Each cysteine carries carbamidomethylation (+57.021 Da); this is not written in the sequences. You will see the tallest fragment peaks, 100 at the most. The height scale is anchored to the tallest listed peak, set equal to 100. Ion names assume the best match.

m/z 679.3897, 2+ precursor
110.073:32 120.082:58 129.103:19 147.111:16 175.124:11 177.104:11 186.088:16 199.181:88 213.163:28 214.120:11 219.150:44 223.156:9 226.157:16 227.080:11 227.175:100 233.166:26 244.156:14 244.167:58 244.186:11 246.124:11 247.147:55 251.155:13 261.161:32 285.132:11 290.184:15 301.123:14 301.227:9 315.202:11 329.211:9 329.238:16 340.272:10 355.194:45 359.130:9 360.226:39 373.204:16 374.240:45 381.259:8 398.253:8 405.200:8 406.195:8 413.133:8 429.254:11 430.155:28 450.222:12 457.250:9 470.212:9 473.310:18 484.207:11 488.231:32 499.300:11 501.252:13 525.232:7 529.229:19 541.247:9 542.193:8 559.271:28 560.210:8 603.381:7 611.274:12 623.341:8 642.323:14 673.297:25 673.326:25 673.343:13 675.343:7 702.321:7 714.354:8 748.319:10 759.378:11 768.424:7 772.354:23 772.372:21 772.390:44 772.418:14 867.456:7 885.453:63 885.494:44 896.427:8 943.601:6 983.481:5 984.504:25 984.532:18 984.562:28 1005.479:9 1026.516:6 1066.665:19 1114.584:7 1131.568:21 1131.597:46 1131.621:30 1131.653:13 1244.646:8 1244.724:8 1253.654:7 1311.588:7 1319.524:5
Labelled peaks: {"120.082": "imm. F", "129.103": "y(1)-H2O", "147.111": "y(1)", "199.181": "a(2)", "227.175": "b(2)", "244.167": "y(2)", "355.194": "y(3)-H2O", "360.226": "int(LFV)", "373.204": "y(3)", "374.240": "b(3)", "430.155": "int(NADE)", "473.310": "b(4)", "488.231": "y(4)", "559.271": "y(5)", "673.326": "y(6)", "772.390": "y(7)", "867.456": "y(8)-H2O", "885.453": "y(8)", "984.532": "y(9)", "1114.584": "y(10)-NH3", "1131.597": "y(10)"}
Proposed peptide: ILFVLVNADEPK
Confidence in the match: 99%
Also possible: none found
Mods: none; Theoretical neutral mass: 1356.7653 Da; Precursor error: -0.3 ppm; Explained intensity: 43%; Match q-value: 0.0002; Neutral mass: 1356.765 Da

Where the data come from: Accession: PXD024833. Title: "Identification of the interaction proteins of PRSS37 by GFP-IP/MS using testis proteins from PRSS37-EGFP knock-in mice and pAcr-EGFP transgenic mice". Sample species: Mus musculus. Experimental condition: material: testis; genotype: PRSS37-EGFP knock-in heterozygous; extract: anti-GFP immunoprecipitation. Proteolysis: trypsin. Instrument: TripleTOF 5600.